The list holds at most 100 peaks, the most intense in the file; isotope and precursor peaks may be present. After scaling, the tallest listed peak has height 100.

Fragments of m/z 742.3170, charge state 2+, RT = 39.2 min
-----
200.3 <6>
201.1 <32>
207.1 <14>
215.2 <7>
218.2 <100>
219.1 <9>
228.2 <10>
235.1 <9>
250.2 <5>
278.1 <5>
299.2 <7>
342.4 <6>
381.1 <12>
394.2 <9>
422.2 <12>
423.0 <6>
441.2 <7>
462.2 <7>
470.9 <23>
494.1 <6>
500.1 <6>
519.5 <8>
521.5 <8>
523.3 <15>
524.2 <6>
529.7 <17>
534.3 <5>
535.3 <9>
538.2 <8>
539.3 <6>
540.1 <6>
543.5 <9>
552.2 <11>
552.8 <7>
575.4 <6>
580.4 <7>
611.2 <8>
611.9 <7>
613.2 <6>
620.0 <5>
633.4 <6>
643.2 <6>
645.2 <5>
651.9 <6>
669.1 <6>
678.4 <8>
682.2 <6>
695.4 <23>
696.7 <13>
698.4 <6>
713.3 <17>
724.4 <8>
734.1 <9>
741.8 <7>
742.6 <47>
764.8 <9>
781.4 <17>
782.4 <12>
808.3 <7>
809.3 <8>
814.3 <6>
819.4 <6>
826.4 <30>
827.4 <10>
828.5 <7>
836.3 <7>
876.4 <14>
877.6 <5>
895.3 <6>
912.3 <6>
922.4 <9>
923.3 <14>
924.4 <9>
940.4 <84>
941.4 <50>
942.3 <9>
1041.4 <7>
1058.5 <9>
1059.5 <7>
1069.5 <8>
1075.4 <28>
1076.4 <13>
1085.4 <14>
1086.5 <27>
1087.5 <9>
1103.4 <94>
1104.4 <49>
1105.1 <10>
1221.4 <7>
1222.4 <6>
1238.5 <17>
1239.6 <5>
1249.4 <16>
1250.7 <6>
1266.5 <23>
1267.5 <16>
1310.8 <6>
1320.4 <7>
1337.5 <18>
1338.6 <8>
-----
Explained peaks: y2-NH3 = 201.1, y2 = 218.2, b2 = 228.2, y3 = 381.1, a4 = 394.2, b4 = 422.2, b9^2+ = 470.9, b5 = 523.3, b5 isotope = 524.2, b10^2+ or a6 = 552.2, b6 = 580.4, b7-NH3 = 678.4, b7 = 695.4, b8-H2O = 808.3, b8-NH3 = 809.3, b8 = 826.4, b8 isotope = 827.4, b9-H2O = 922.4, b9-NH3 = 923.3, b9-NH3 isotope = 924.4, b9 = 940.4, b9 isotope = 941.4, b10-H2O = 1085.4, b10-NH3 = 1086.5, b10-NH3 isotope = 1087.5, b10 = 1103.4, b10 isotope = 1104.4, y11-H2O = 1238.5, b11-NH3 = 1249.4, b11 = 1266.5, b11 isotope = 1267.5, b12-NH3 = 1320.4, b12 = 1337.5, b12 isotope = 1338.6
Suggested sequence: NLGHTGDMNYYAQ - very strong, 99%
Modifications: none
Matched intensity: 58%
Bond coverage: 10 of 12
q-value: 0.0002
Species: Arabidopsis thaliana
Precursor neutral mass: 1482.619 Da
Cleavage: one end was not made by the enzyme
Stretches of unproven order: N1-L2, G3-H4

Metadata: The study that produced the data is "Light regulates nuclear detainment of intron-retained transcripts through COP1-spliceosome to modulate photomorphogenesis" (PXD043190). Derived from Arabidopsis thaliana. Experimental condition: genotype: DCS6 overexpression (YFP tag); treatment: immunoprecipitation bait DCS6 (YFP tag). Protease used: trypsin. Fragmentation by HCD; spectra measured on Orbitrap Fusion. Fragment tolerance: 0.5 m/z.